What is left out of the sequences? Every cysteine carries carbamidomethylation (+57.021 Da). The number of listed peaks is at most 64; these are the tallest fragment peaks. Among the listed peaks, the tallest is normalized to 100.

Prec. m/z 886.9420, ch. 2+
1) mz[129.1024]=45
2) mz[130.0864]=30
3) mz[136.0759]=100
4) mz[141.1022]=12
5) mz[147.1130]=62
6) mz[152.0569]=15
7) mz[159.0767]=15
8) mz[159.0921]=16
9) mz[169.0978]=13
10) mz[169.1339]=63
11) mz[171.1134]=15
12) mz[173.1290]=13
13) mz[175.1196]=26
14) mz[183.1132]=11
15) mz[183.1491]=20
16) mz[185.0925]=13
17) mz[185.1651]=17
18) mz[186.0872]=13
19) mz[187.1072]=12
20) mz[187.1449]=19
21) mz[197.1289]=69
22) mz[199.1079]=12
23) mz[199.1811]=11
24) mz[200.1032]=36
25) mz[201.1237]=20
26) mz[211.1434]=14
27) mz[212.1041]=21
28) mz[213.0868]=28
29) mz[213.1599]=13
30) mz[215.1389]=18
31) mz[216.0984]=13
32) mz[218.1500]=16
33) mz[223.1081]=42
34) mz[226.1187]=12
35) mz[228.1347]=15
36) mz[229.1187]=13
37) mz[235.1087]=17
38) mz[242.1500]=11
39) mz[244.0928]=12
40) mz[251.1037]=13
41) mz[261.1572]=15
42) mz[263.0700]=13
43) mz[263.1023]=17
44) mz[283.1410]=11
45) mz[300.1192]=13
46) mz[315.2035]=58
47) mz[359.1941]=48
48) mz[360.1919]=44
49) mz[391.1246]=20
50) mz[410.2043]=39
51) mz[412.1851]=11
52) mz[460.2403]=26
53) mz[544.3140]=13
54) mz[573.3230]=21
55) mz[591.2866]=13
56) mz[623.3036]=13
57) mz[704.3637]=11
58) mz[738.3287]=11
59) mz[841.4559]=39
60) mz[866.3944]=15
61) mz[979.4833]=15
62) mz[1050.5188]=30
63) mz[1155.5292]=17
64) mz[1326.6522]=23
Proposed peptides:
1. SYPVYIAIQDYTPDK, probability 0.99
PTMs: none
Molecular formula: C83H121N17O26
Bond coverage: 10 of 14
Source protein: Muscle M-line assembly protein unc-89 (unc-89, O01761)
Protein positions: 64-78
Taxon: Caenorhabditis elegans
Precursor neutral mass: 1771.869 Da
Annotation: y1+ (147.1130) | y3+ (359.1941) | y4+ (460.2403) | y5+ (623.3036) | y6+ (738.3287) | y7+ (866.3944) | y8+ (979.4833) | y9+ (1050.5188) | y11+ (1326.6522) | b2+ (251.1037) | y1-H2O+ (129.1024) | y1-NH3+ (130.0864) | y12-H2O++ (704.3637) | a2+ (223.1081) | int(YPV) (360.1919) | int(PVYIA) (544.3140) | immonium Y (136.0759)

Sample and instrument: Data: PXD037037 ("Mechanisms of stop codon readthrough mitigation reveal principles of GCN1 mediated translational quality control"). Species listed for the study: Caenorhabditis elegans and Homo sapiens. The peptides result from digestion with trypsin. These are HCD spectra acquired on Q Exactive HF.